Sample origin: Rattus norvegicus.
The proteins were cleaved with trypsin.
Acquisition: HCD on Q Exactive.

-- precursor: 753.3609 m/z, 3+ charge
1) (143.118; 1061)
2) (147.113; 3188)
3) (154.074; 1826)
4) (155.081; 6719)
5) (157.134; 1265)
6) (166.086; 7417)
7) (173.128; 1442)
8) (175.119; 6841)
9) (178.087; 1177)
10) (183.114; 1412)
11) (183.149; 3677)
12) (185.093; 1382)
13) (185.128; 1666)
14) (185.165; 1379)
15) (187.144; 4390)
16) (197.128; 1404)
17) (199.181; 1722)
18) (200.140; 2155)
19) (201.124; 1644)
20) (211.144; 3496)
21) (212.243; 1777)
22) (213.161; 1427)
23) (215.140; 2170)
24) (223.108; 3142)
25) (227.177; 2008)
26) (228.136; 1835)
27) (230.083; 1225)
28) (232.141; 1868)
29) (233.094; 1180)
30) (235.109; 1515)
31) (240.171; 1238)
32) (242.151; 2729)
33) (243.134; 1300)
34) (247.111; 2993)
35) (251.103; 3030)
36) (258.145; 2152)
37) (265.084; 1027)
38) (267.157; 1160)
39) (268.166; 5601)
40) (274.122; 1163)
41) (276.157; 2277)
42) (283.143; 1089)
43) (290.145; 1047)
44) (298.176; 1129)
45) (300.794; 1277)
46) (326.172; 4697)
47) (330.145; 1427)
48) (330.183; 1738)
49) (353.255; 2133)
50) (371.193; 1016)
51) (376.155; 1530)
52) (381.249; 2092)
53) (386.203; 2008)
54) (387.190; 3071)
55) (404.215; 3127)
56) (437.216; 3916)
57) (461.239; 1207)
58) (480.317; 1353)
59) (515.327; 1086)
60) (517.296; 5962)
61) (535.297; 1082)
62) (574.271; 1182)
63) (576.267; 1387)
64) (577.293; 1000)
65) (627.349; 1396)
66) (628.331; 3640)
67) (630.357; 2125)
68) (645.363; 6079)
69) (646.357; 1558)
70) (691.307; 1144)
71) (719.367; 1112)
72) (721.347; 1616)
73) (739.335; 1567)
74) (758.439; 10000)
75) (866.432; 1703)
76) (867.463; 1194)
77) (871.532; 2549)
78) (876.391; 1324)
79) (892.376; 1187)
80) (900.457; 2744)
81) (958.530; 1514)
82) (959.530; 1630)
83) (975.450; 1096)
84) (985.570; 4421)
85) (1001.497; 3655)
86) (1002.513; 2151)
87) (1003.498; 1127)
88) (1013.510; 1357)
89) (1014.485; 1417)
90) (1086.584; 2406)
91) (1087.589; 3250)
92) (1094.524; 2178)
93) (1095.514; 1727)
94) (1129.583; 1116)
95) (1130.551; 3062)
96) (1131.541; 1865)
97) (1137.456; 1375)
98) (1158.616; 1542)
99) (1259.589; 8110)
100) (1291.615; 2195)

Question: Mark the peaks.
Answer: [(147.11, "y1"), (223.11, "a2"), (233.09, "b2-18"), (251.10, "b2"), (258.15, "y2-18"), (276.16, "y2"), (298.18, "internal SPI"), (326.17, "internal PID"), (330.15, "b3-18"), (371.19, "internal IQE"), (386.20, "y3-18"), (387.19, "y3-17"), (404.22, "y3"), (461.24, "b4"), (517.30, "y4"), (576.27, "b5"), (627.35, "y5-18"), (628.33, "y5-17"), (645.36, "y5"), (739.34, "b6"), (758.44, "y6"), (871.53, "y7"), (985.57, "y8")]

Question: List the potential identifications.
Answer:
1. YSPIDYSDGSGMNLLQIQEK (confident)

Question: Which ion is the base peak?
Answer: m/z 758.439 is identified as y6, representing the last 6 residues (LQIQEK), charge 1+.